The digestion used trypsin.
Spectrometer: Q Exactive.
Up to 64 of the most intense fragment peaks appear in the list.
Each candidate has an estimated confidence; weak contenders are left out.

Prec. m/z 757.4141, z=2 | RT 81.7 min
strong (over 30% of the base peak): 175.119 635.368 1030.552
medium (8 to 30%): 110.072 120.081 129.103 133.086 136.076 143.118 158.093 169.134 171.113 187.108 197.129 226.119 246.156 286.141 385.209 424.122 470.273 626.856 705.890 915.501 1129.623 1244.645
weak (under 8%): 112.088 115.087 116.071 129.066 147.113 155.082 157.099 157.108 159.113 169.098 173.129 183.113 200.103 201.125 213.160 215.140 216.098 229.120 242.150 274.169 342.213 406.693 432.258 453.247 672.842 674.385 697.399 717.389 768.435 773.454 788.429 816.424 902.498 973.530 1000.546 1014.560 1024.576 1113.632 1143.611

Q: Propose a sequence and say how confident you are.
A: VGIDVGAEVLEVSAR
Probability: 99%

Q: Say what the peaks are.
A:
mz,ion
112.09,R-NH3 immonium
129.10,a2
157.10,b2
157.11,y1-H2O
158.09,y1-NH3
175.12,y1
246.16,y2
286.14,int. GID
385.21,b4
432.26,y4
674.39,y6
773.45,y7
902.50,y8
973.53,y9
1030.55,y10
1129.62,y11
1244.65,y12

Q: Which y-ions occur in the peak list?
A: y1, y2, y4, y6, y7, y8, y9, y10, y11 and y12.

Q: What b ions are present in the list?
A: b2 and b4.

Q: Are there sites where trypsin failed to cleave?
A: None.